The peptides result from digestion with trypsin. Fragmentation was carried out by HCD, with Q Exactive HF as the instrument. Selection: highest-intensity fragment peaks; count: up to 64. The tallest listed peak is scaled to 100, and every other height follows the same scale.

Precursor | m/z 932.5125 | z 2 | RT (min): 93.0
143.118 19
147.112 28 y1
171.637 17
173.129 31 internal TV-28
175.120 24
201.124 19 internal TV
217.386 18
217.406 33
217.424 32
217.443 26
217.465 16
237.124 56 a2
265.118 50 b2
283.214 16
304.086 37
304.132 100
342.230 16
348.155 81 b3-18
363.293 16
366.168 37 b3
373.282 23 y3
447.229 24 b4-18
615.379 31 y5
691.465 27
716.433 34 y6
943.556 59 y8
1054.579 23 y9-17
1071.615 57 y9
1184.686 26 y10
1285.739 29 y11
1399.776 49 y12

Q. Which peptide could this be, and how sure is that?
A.
1) TYTVNTLQNLTNQLLK 99%

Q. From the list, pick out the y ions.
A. y1, y3, y5, y6, y8, y9, y10, y11 and y12.

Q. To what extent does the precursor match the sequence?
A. A theoretical m/z of 932.5124 puts the error at +0.1 ppm.

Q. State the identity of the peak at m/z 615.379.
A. m/z 615.379 corresponds to y5, i.e. the last 5 residues (NQLLK), charge 1+.

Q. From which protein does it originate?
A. Conserved oligomeric Golgi complex subunit 3 (COG3, E1BGA6), residues 266 to 281.